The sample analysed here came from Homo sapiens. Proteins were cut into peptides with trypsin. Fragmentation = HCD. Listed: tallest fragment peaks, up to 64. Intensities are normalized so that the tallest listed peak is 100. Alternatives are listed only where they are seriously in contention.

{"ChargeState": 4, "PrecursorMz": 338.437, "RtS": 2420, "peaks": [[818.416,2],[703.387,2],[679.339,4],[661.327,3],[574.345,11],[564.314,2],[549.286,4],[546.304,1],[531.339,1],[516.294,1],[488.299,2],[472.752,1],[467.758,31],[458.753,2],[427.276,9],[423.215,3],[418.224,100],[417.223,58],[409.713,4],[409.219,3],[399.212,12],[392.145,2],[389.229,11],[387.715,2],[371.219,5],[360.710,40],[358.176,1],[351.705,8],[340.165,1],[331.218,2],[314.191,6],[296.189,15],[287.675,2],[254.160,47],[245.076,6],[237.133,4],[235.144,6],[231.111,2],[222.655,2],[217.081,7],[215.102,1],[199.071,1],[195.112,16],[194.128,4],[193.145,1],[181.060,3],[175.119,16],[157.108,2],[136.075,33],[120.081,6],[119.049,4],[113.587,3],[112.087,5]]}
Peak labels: y1 +R = 175.119, y2 +R = 331.218, y3 2+ +L = 222.655, y4 2+ +F = 296.189, y5 2+ +E = 360.710, y6 2+ +D = 418.224, y7 2+ +V = 467.758, y8 2+ +Y = 549.286, b2 +RP = 254.160, b3 +Y = 417.223, b4 +V = 516.294, y1-H2O = 157.108, y2-NH3 = 314.191, y3-NH3 = 427.276, y4-NH3 = 574.345, y4-NH3 2+ = 287.675, y5-NH3 = 703.387, y5-H2O 2+ = 351.705, y6-NH3 = 818.416, y6-H2O 2+ = 409.219, y6-NH3 2+ = 409.713, y7-H2O 2+ = 458.753, b2-NH3 = 237.133, b3-H2O = 399.212, a3 = 389.229, a4 = 488.299, int VD = 215.102, int DE-CO = 217.081, int DE = 245.076, int DEF = 392.145, int EFLR = 546.304, immonium R-NH3 = 112.087, immonium F = 120.081, immonium Y = 136.075
Putative peptide: RPYVDEFLRR
Probability: 0.99
Next best: none
Formula: C61H95N19O16
Theoretical neutral mass: 1349.7204 Da
Cleavages seen: 8 of 9
Protein's organism: Homo sapiens
Measured neutral mass: 1349.719 Da
Order not shown by the fragments: R1-P2